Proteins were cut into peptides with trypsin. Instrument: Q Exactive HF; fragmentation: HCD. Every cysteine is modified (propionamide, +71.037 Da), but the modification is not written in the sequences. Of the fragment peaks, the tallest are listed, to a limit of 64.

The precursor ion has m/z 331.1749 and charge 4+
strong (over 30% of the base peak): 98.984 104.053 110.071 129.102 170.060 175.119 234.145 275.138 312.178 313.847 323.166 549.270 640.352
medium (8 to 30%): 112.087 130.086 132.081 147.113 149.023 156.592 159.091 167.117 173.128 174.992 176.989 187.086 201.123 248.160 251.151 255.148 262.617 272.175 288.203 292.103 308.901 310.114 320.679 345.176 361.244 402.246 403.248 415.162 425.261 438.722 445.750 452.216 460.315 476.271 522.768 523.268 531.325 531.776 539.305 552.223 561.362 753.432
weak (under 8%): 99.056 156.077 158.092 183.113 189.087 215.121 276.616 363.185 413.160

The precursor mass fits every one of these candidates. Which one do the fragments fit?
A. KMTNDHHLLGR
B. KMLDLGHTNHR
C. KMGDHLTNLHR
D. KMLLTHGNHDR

Option C. The counts of b and y ions that match are 2 for A, 4 for B, 10 for C and 2 for D.

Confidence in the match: 99%
Peaks accounted for:
104.053,M immonium
110.071,H immonium
112.087,R-NH3 immonium
156.592,y2++
158.092,y1-NH3
175.119,y1
276.616,b5-NH3++
310.114,int. GDH
312.178,y2
320.679,y5++
415.162,b4-NH3
425.261,y3
445.750,y7++
522.768,y9-H2O++
523.268,y9-H2O++ isotope
531.776,y9++
539.305,y4
552.223,b5-NH3
640.352,y5
753.432,y6